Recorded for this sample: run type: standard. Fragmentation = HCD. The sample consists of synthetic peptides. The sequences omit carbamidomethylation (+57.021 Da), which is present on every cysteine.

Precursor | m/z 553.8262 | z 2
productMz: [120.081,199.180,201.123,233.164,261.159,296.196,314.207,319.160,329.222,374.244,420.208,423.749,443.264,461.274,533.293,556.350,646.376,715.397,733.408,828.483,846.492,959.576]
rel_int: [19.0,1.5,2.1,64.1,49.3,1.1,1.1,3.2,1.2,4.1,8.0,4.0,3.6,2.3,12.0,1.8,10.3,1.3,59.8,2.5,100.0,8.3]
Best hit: FLISILTGDK (confident, 99%)
Modifications: none
Molecular formula: C52H87N11O15
Precursor error: -0.4 ppm
Measured neutral mass: 1105.638 Da
Fragment matches:
* 120.081 = imm. F
* 201.123 = int. IS
* 233.164 = a2
* 261.159 = b2
* 296.196 = int. LIS-H2O
* 314.207 = int. LIS
* 319.160 = y3
* 374.244 = b3
* 420.208 = y4
* 423.749 = y8++
* 443.264 = b4-H2O
* 461.274 = b4
* 533.293 = y5
* 556.350 = b5-H2O
* 646.376 = y6
* 715.397 = y7-H2O
* 733.408 = y7
* 828.483 = y8-H2O
* 846.492 = y8
* 959.576 = y9